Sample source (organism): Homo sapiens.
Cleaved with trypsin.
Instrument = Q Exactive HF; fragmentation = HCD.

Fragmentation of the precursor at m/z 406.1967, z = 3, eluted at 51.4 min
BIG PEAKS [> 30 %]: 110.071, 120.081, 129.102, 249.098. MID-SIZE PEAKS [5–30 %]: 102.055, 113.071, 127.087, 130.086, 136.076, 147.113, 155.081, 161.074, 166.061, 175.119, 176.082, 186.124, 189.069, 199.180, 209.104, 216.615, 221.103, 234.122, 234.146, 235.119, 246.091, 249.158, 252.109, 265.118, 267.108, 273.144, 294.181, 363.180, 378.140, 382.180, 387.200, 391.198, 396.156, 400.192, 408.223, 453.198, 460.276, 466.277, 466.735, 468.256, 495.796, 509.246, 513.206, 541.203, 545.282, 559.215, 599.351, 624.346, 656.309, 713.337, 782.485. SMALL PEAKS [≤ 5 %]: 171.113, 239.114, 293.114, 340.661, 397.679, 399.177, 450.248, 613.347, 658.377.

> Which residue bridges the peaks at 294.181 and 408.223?
Subtraction gives 114.042, which matches the residue mass of asparagine (N) (114.043).

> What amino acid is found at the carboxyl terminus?
It is lysine (K).

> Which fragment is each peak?
102.055,a1
110.071,immonium H
120.081,immonium F
129.102,y1-H2O
130.086,y1-NH3
136.076,immonium Y
147.113,y1
239.114,a2
249.098,b2-H2O
252.109,int(HN)
265.118,int(EY-CO)
267.108,b2
273.144,y4++
293.114,int(EY)
294.181,y2
363.180,y8+++
378.140,b3-H2O
391.198,y3-NH3
399.177,int(HNF)
400.192,precursor-H2O+++
408.223,y3
453.198,b7-H2O++
466.735,y7-H2O++
541.203,b4-H2O
545.282,y4
559.215,b4

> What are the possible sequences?
EHEYIHNFK
Confidence: confident